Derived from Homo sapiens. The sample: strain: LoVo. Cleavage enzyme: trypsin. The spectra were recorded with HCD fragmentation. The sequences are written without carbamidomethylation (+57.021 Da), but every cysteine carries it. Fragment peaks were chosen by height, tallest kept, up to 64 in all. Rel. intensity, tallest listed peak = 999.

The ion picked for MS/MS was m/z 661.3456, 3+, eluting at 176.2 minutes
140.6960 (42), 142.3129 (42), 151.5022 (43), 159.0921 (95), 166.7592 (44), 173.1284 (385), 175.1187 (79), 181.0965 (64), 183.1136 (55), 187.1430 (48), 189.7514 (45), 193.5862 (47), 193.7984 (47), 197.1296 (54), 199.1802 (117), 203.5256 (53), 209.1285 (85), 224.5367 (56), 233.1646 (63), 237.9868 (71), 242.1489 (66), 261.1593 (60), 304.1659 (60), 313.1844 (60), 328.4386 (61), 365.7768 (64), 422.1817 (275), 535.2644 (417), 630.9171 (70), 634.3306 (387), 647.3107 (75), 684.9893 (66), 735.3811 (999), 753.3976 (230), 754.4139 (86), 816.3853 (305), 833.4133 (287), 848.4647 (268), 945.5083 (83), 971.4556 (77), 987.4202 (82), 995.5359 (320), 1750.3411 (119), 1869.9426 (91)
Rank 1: [+43.0058]-KWGTDEVKFLTVLCSR (good); or KWGTDEVK[+43.0058]FLTVLCSR (speculative)
The site of the modification is ambiguous.
Modifications: carbamylation on the N-terminus; Formula: C88H140N24O26S; Precursor error: +2.9 ppm; Matched intensity: 48%; Cleavages seen: 7 of 15; Source protein: Annexin A4 (ANXA4, P09525); Position in protein: 185-200; Neutral mass: 1981.015 Da; Stretches of unproven order: K1-K8, C14-S15
Annotated peaks (first sequence): 735.3811 = y6; 535.2644 = y4; 634.3306 = y5; 995.5359 = y8; 422.1817 = y3; 848.4647 = y7; 159.0921 = Imm-W; 175.1187 = y1; 233.1646 = int(FL-CO); 261.1593 = int(FL)